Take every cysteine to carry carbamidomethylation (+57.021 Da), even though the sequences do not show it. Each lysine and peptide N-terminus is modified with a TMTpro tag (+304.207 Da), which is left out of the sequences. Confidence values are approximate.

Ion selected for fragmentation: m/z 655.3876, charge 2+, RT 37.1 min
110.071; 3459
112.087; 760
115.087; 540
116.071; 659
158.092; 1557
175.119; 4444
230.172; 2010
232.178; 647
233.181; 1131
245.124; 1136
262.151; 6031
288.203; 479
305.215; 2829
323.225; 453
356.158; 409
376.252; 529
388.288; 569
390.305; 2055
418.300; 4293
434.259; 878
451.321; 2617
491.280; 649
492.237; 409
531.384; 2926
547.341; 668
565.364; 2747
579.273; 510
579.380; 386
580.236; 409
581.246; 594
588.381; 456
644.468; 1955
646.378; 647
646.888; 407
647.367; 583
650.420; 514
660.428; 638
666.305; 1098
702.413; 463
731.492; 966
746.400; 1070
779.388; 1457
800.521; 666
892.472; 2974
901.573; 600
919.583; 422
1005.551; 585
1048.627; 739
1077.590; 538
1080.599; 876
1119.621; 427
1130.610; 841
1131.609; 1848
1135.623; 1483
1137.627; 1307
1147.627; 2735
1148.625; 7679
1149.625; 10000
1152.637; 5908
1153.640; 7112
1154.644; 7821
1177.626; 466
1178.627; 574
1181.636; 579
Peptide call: ILLSSTESR
ID confidence: 99%
Other contenders: none in contention
Modified residues: only the fixed ones | Monoisotopic mass: 1308.7574 Da | Bond coverage: 8 of 8 | Measured neutral mass: 1308.761 Da | Order not shown by the fragments: none
Interpreted peaks:
112.087 imm. R-17
158.092 y1-17
175.119 y1
245.124 y2-17
262.151 y2
305.215 whole tag
390.305 a1
418.300 b1
492.237 y4
531.384 b2
579.273 y5
644.468 b3
646.378 parent-18^2
666.305 y6
731.492 b4
779.388 y7
800.521 b5-18
892.472 y8
901.573 b6-18
919.583 b6
1048.627 b7

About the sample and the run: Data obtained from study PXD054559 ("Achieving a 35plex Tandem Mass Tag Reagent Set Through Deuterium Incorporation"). The sample originates from Homo sapiens. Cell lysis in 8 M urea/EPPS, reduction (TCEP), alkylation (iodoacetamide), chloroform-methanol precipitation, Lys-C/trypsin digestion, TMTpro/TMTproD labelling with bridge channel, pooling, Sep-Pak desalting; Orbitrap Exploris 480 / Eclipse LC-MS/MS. The protease here was trypsin. Fragmentation was done with HCD.